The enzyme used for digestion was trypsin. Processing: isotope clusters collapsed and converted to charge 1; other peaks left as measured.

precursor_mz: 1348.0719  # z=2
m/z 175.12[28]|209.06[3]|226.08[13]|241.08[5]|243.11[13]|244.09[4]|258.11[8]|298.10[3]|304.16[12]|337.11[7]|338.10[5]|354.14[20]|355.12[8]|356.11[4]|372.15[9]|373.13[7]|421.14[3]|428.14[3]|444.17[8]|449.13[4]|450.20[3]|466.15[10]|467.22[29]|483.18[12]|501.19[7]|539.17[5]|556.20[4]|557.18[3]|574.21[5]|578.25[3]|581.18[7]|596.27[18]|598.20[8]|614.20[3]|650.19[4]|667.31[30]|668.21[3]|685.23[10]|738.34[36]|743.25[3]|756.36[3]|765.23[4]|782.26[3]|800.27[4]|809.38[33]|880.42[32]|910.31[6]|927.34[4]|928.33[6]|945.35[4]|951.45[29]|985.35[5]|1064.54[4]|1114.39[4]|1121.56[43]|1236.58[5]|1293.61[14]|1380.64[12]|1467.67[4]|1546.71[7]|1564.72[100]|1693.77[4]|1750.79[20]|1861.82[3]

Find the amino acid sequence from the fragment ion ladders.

The precursor appears at m/z 1348.0719 with charge 2+; its neutral mass is 2694.129 Da.

y ions: C-terminus first, starting mass water plus a proton (19.018):
y1 175.12: +156.10 = R
y2 304.16: +129.04 = E
y3 467.22: +163.06 = Y
y4 596.27: +129.05 = E
y5 667.31: +71.04 = A
y6 738.34: +71.03 = A
y7 809.38: +71.04 = A
y8 880.42: +71.04 = A
y9 951.45: +71.03 = A
y10 1064.54: +113.09 = L/I
y11 1121.56: +57.02 = G
y12 1236.58: +115.02 = D
y13 1293.61: +57.03 = G
y14 1380.64: +87.03 = S
y15 1467.67: +87.03 = S
y16 1564.72: +97.05 = P
y17 1693.77: +129.05 = E
y18 1750.79: +57.02 = G
Subtract the last y ion from the whole peptide (MH+): 944.35 = a gap that this step does not resolve

For the b series, read from the N-terminus and start from a proton (1.007):
b2 244.09: +243.08 = a mass that would fit D + Q, or E + N, or G + W
b3 372.15: +128.06 = Q
b4 501.19: +129.04 = E
b 945.35: +444.16 = a gap that this step does not resolve

These singly charged ions give only part of the sequence: <243.08>QE<444.16>GEPSSGDGLAAAAAEYER. L stands for leucine or isoleucine, which have the same mass.

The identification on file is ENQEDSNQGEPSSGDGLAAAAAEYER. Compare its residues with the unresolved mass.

243.08 Da is EN, whose residues add up to 243.086.
444.16 Da is DSNQ, whose residues add up to 444.160.
Whole peptide: calculated 2694.128 Da, measured 2694.129.

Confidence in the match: secure
Assignments: 175.12: y1 | 304.16: y2 | 467.22: y3 | 596.27: y4 | 667.31: y5 | 738.34: y6 | 809.38: y7 | 880.42: y8 | 951.45: y9 | 1064.54: y10 | 1121.56: y11 | 1236.58: y12 | 1293.61: y13 | 1380.64: y14 | 1467.67: y15 | 1564.72: y16 | 1693.77: y17 | 1750.79: y18 | 244.09: b2 | 372.15: b3 | 501.19: b4 | 945.35: b8 | 450.20: y3-NH3 | 578.25: y4-H2O | 1546.71: y16-H2O | 1861.82: y19-NH3 | 226.08: b2-H2O | 354.14: b3-H2O | 355.12: b3-NH3 | 483.18: b4-H2O | 800.27: b7-NH3 | 927.34: b8-H2O | 928.33: b8-NH3 | 985.35: b9-NH3 | 1114.39: b10-NH3 | 243.11: int NQ | 258.11: int QE | 373.13: int QED | 444.17: int PSSGD